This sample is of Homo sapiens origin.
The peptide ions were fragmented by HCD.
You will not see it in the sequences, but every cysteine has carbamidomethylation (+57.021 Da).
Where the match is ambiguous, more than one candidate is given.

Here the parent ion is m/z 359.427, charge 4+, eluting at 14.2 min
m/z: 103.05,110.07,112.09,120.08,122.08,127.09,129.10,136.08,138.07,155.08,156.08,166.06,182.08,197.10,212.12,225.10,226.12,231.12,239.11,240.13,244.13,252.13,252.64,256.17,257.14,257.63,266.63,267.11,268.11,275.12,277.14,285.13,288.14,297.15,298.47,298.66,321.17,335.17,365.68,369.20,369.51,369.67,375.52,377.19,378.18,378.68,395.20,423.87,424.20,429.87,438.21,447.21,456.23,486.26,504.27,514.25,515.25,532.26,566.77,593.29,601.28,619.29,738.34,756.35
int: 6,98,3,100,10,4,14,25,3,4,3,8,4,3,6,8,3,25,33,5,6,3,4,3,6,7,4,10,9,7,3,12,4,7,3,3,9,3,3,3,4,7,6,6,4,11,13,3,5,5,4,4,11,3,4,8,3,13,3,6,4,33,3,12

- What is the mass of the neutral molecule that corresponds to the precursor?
  1433.679 Da, which is the difference m/z − 1.00728 multiplied by 4.

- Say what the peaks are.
  y1 +Y = 182.08, y2 +G = 239.11, y3 +R = 395.20, y4 +H = 532.26, y4²⁺ = 266.63, y5 +S = 619.29, y6 +H = 756.35, y6²⁺ = 378.68, y7²⁺ +H = 447.21, y7³⁺ = 298.47, y10³⁺ +HEK = 429.87, b2 +FH = 285.13, y3-H2O = 377.19, y3-NH3 = 378.18, y4-H2O = 514.25, y5-H2O = 601.28, y6-H2O = 738.34, y6-H2O²⁺ = 369.67, y9-H2O²⁺ = 566.77, a2 = 257.14, internal HS-CO = 197.10, internal HS = 225.10, internal HE = 267.11, internal HH = 275.12, H immonium = 110.07, R-NH3 immonium = 112.09, F immonium = 120.08, Y immonium = 136.08

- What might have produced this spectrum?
  FHEKHHSHRGY
Estimated confidence: 99%
Runners-up: -

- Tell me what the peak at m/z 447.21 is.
  mz=447.21; ion=y7²⁺; description=the last 7 residues (HHSHRGY), charge 2+

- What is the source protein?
  Histatin-3 (HTN3, P15516), residues 33 to 43.

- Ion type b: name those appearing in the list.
  b2.

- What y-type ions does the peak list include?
  y1, y2, y3, y4, y5, y6, y7 and y10.